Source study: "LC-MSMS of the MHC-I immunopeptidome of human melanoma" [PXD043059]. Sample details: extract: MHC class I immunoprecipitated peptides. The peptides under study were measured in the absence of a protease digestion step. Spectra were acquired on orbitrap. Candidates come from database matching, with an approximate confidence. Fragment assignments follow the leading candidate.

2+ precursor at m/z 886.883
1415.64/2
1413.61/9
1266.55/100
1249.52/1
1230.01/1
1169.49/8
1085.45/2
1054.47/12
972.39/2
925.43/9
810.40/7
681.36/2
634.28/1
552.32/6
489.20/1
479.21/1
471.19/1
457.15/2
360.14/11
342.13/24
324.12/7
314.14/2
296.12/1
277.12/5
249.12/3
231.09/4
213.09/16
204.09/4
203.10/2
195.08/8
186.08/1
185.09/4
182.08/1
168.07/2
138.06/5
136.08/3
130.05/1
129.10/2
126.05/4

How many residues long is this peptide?
It has 14 residues.

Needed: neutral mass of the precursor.
1771.751 Da, from (m/z − 1.00728) × 2.

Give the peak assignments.
immonium Y	136.08
y1	182.08
a2	203.10
b2-H2O	213.09
b2	231.09
EF-CO internal	249.12
EF internal	277.12
b3-H2O	342.13
b3	360.14
PDED internal	457.15
b4-H2O	489.20
y4	552.32
y5	681.36
y6	810.40
y7	925.43
y8	1054.47
y9	1169.49
y10-NH3	1249.52
y10	1266.55
y11	1413.61

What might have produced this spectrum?
ETEFPDEDEETRLY [99%]

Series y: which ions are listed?
y1, y4, y5, y6, y7, y8, y9, y10 and y11.